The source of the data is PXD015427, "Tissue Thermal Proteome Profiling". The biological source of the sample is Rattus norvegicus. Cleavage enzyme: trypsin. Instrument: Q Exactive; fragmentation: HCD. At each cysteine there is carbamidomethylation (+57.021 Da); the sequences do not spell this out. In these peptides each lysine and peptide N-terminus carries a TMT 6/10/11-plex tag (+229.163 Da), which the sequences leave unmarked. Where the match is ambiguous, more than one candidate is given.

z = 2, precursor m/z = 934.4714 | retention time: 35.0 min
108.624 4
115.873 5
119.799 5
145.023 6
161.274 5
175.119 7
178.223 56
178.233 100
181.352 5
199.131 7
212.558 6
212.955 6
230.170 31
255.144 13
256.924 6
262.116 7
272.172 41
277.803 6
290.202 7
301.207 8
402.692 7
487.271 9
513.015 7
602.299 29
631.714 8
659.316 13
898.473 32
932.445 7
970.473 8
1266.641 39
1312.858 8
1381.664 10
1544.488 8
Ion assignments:
- 175.119: y1
- 230.170: tag ion
- 255.144: y2-NH3
- 272.172: y2
- 301.207: b1
- 487.271: b3
- 602.299: b4
- 659.316: b5
- 898.473: y9
- 970.473: b8
- 1266.641: y13
- 1381.664: y14
Proposed sequence: AADDGPVDQALGAGEPR, probability 0.90
Modified residues: only the fixed ones; Precursor mass error: +0.4 ppm; Matched intensity: 46%; Bond coverage: 7 of 16; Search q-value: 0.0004; Residues the ladder does not order: A2-D3, P6-D8, Q9-E15